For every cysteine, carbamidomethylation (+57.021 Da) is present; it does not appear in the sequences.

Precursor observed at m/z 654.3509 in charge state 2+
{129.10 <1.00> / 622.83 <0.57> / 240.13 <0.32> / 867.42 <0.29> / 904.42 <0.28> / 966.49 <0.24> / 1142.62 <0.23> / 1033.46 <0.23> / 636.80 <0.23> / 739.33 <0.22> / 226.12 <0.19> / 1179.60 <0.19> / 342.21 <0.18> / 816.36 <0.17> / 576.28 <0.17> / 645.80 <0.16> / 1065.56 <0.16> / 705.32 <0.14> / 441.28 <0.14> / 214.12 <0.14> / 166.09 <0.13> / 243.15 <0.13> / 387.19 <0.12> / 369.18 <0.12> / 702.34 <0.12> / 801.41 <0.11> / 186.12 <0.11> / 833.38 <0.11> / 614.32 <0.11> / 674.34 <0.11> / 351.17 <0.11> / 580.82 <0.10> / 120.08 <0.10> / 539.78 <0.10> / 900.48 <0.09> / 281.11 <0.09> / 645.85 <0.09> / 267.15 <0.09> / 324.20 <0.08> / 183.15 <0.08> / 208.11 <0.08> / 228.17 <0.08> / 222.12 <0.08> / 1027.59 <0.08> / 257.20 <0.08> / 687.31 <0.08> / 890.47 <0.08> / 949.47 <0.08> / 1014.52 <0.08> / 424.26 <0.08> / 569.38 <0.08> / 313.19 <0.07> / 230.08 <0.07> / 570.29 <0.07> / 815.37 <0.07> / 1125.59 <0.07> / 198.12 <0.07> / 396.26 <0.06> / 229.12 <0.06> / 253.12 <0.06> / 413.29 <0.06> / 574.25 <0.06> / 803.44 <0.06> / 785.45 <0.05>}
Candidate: KNVVKKDTNDF (99%)
PTMs: none
Calculated monoisotopic mass: 1306.6881 Da
Backbone bonds with an ion: 7 of 10
Source protein: Probable 26S proteasome regulatory subunit 6B (rpt-3, P46502)
Species: Caenorhabditis elegans
Neutral mass: 1306.687 Da
Order taken from the database: K6-N9
Fragment assignments:
{129.10 <1.00> [none] / 622.83 <0.57> [none] / 240.13 <0.32> [none] / 867.42 <0.29> [y7] / 904.42 <0.28> [none] / 966.49 <0.24> [y8] / 1142.62 <0.23> [b10] / 1033.46 <0.23> [none] / 636.80 <0.23> [none] / 739.33 <0.22> [y6] / 226.12 <0.19> [b2-NH3] / 1179.60 <0.19> [y10] / 342.21 <0.18> [b3] / 816.36 <0.17> [none] / 576.28 <0.17> [none] / 645.80 <0.16> [none] / 1065.56 <0.16> [y9] / 705.32 <0.14> [none] / 441.28 <0.14> [b4] / 214.12 <0.14> [none] / 166.09 <0.13> [y1] / 243.15 <0.13> [b2] / 387.19 <0.12> [none] / 369.18 <0.12> [none] / 702.34 <0.12> [none] / 801.41 <0.11> [none] / 186.12 <0.11> [none] / 833.38 <0.11> [none] / 614.32 <0.11> [none] / 674.34 <0.11> [none] / 351.17 <0.11> [none] / 580.82 <0.10> [none] / 120.08 <0.10> [immonium F] / 539.78 <0.10> [none] / 900.48 <0.09> [none] / 281.11 <0.09> [y2] / 645.85 <0.09> [none] / 267.15 <0.09> [none] / 324.20 <0.08> [b3-H2O] / 183.15 <0.08> [none] / 208.11 <0.08> [none] / 228.17 <0.08> [none] / 222.12 <0.08> [none] / 1027.59 <0.08> [b9] / 257.20 <0.08> [none] / 687.31 <0.08> [none] / 890.47 <0.08> [none] / 949.47 <0.08> [y8-NH3] / 1014.52 <0.08> [none] / 424.26 <0.08> [b4-NH3] / 569.38 <0.08> [b5] / 313.19 <0.07> [internal NVV] / 230.08 <0.07> [none] / 570.29 <0.07> [none] / 815.37 <0.07> [none] / 1125.59 <0.07> [b10-NH3] / 198.12 <0.07> [none] / 396.26 <0.06> [none] / 229.12 <0.06> [none] / 253.12 <0.06> [none] / 413.29 <0.06> [a4] / 574.25 <0.06> [none] / 803.44 <0.06> [none] / 785.45 <0.05> [none]}

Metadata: Species sampled: Caenorhabditis elegans. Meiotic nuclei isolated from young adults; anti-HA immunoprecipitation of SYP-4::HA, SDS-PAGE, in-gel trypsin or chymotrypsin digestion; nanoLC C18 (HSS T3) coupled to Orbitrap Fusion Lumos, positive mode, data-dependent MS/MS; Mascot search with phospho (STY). The sample: strain: syp-4::ha(ie29); gfp::cosa-1(meIs8); genotype: HA-tagged SYP-4, GFP-tagged COSA-1; material: meiotic nuclei from germline; time: young adult (48 hours after L1); medium: peptone-enriched nematode growth medium with E. coli OP50; treatment: bait: anti-HA antibody (SYP-4::HA); extract: anti-HA immunoprecipitation, in-gel digestion. The protease here was chymotrypsin.